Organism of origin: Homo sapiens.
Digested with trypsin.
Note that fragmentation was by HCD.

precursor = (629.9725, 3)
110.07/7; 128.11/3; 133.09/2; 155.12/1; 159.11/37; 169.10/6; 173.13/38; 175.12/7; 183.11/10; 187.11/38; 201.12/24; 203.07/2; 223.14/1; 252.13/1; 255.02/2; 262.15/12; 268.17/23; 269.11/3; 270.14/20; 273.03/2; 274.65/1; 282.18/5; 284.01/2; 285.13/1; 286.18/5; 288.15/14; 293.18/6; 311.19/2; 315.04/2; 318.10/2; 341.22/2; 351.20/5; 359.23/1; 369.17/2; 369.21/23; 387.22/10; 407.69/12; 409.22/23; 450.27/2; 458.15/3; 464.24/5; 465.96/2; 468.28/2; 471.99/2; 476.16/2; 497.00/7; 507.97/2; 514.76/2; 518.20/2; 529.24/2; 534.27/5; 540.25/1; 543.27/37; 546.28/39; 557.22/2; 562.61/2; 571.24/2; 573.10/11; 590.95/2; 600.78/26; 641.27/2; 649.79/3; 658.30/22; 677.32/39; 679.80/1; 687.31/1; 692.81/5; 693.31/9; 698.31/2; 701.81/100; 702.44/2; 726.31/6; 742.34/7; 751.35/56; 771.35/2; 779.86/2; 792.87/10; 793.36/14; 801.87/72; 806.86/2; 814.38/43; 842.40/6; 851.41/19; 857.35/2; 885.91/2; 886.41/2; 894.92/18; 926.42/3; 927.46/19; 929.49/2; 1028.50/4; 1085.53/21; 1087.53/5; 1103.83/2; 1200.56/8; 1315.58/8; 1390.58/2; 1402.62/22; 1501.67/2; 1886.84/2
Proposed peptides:
1. VSVTVSDDGTLHMHFSR (prob. 99%)
Modifications: none
Matched intensity: 88%
Cleavages seen: 16 of 16
Species: Homo sapiens
Neutral mass: 1886.896 Da
Fragment assignments:
imm. H	110.07
a2	159.11
b2-H2O	169.10
int(VT-CO)	173.13
y1	175.12
int(VT-H2O)	183.11
b2	187.11
int(VT)	201.12
int(SD)	203.07
y2	262.15
b3-H2O	268.17
int(HM)	269.11
int(SVT-H2O)	270.14
int(HF)	285.13
b3	286.18
int(SVT)	288.15
int(SDD)	318.10
a4	359.23
b4-H2O	369.21
b4	387.22
y6++	407.69
y3	409.22
y7++	464.24
b5-H2O	468.28
y8++	514.76
y9-H2O++	534.27
y9++	543.27
y4	546.28
y10++	600.78
y11++	658.30
y5	677.32
y12-H2O++	692.81
y12++	701.81
y13-H2O++	742.34
y13++	751.35
y14-H2O++	792.87
y14-NH3++	793.36
y14++	801.87
y6	814.38
b9-H2O	842.40
y15++	851.41
y16-H2O++	885.91
y16-NH3++	886.41
y16++	894.92
y7	927.46
y8	1028.50
y9	1085.53
y10	1200.56
y11	1315.58
y12	1402.62
y13	1501.67